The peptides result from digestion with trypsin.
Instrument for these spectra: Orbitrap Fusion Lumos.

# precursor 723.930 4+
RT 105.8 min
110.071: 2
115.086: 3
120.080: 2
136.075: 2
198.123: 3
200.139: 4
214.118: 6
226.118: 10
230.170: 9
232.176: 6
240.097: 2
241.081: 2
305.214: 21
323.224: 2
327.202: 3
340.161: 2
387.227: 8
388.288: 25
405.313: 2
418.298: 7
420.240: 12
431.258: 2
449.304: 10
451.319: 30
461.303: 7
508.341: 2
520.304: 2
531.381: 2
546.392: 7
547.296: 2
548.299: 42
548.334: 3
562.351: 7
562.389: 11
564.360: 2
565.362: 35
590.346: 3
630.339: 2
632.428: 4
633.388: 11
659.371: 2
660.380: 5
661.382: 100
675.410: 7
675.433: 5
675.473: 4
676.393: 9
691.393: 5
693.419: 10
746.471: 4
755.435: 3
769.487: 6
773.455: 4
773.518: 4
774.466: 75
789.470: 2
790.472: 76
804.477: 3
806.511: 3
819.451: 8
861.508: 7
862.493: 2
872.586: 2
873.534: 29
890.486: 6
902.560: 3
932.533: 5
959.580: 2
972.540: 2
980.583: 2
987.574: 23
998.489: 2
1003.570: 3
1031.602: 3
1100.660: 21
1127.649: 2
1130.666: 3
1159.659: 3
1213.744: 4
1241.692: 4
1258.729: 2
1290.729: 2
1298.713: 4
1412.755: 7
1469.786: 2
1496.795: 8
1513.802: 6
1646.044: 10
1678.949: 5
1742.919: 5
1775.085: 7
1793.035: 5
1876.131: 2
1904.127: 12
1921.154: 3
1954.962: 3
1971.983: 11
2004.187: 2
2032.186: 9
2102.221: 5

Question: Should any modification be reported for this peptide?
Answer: Yes, as follows: a TMTpro tag on the N-terminus, a TMTpro tag on K9 and a TMTpro tag on K17.

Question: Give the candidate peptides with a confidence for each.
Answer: [+304.2071]-DQLIVNLLK[+304.2071]EEQAPQNK[+304.2071]
How sure: secure

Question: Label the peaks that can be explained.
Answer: 661.382 b3; 790.472 y4; 774.466 b4; 548.299 b2; 565.362 y2; 451.319 y1; 873.534 b5; 987.574 b6; 305.214 cleaved tag; 1100.660 b7; 420.240 b1; 1904.127 b11; 633.388 a3; 226.118 internal PQ; 693.419 y3; 1646.044 b9; 2032.186 b12; 676.393 y3-NH3; 819.451 internal K[+304.2071]EEQ; 387.227 y4-NH3++; 675.410 y3-H2O; 562.351 internal K[+304.2071]E; 861.508 y5; 1775.085 b10; 546.392 internal LK[+304.2071]; 214.118 internal VN; 691.393 internal K[+304.2071]EE; 2102.221 y13-NH3; 675.433 internal LK[+304.2071]E; 1793.035 y10; 746.471 a4; 773.518 internal NLLK[+304.2071]; 1213.744 b8; 198.123 internal PQ-CO; 548.334 y2-NH3; 804.477 internal LK[+304.2071]EE; 327.202 internal IVN; 340.161 internal PQN; 1876.131 a11; 972.540 y6-NH3; 2004.187 a12; 520.304 a2; 959.580 a6; 431.258 y5++

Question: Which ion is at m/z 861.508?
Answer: That's y5 at m/z 861.508, in other words the last 5 residues (APQNK), charge 1+.

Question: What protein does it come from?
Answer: L-lactate dehydrogenase A chain (Ldha, P06151), residues 6 to 22.